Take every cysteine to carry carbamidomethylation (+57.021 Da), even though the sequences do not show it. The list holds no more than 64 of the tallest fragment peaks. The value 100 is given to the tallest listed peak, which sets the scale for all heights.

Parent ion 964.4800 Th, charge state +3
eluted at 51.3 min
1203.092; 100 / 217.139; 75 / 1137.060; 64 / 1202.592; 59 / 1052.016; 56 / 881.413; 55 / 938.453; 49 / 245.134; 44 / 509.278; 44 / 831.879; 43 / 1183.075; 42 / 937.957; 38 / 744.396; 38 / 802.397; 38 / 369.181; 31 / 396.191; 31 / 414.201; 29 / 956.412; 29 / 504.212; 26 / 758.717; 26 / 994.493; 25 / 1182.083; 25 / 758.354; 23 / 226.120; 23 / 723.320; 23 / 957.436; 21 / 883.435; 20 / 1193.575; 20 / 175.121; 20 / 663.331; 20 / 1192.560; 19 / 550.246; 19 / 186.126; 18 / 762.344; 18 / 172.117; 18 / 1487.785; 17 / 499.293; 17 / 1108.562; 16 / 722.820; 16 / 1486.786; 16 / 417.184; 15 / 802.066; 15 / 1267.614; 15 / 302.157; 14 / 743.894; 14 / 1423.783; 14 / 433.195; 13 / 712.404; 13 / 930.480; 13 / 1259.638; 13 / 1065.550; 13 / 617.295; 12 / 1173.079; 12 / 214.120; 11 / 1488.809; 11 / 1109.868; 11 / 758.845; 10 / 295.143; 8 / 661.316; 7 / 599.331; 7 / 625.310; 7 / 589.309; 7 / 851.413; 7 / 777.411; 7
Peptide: ARM[Oxidation]LMGLDLLVFAHDHVGHGQSEGER
Posterior probability: 0.85
Competing matches: ARMLM[Oxidation]GLDLLVFAHDHVGHGQSEGER 0.10
Localization is not certain.
Calculated mass: 2890.3967 Da
Precursor error: +7.4 ppm
Matched intensity: 48%
From protein: Monoglyceride lipase (MGLL, Q99685)
Organism: Homo sapiens
Neutral mass: 2890.418 Da
Fragment matches (best match):
175.121: y1
762.344: y7
956.412: y9
1192.560: y11
722.820: y13^2+
758.354: y14^2+
831.879: y15^2+
881.413: y16^2+
937.957: y17^2+
994.493: y18^2+
1052.016: y19^2+
1108.562: y20^2+
1137.060: y21^2+
1202.592: y22^2+
509.278: b9^2+
1065.550: b19^2+
1193.575: y22-18^2+
302.157: internal-LMG
417.184: internal-MGLD
723.320: y13^2+ iso1
938.453: y17^2+ iso1
1203.092: y22^2+ iso1

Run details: In terms of species, the sample is from Homo sapiens. Fragmentation | HCD.